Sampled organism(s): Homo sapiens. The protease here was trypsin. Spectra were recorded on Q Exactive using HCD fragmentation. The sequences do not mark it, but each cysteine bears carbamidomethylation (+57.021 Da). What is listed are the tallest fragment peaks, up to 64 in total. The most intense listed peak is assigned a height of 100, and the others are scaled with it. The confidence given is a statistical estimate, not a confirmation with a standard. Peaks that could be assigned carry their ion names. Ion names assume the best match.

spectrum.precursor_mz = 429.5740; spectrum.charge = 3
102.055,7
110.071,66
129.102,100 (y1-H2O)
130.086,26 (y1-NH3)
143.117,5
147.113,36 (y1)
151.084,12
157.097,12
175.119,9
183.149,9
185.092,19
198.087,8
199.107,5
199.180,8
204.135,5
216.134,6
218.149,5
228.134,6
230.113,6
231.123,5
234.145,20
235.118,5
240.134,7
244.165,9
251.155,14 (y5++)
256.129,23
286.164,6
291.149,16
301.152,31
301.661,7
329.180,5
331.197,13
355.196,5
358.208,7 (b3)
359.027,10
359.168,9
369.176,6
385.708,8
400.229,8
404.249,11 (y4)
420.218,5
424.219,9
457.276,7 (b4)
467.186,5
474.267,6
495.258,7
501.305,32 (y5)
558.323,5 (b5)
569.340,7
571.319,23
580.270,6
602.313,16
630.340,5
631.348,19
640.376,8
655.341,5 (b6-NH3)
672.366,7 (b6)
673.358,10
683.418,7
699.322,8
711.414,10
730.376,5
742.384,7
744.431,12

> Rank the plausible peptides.
KTQVTNNPGTVK [almost certain, 99%]